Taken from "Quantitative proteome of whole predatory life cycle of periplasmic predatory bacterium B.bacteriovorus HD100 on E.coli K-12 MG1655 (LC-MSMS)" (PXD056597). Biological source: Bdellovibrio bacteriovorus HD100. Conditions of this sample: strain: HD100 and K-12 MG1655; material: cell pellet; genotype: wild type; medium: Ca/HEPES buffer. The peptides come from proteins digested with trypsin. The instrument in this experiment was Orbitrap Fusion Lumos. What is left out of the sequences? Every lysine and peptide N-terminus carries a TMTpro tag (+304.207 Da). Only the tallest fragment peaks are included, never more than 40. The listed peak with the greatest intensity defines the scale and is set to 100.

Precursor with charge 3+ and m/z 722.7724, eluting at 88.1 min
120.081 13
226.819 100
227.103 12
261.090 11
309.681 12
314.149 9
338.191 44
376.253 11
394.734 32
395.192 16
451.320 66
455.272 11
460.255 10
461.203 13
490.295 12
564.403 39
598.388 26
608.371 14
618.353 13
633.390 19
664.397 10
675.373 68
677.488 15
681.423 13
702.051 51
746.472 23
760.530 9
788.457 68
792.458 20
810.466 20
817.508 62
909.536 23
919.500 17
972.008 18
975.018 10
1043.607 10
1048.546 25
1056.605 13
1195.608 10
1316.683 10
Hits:
1. GITGIAPEVSLM[Oxidation]ILK: firm
Molecular formula: C86[13C]14H174N18[15N]4O27S
Calculated mass: 2165.2991 Da
From protein: Serine protease/subtilase (Bd1283, Q6MNH2)
Assignments:
451.320: y1
564.403: y2
677.488: y3
633.390: b4
746.472: b5
817.508: b6
1043.607: b8
760.530: y4-CH4SO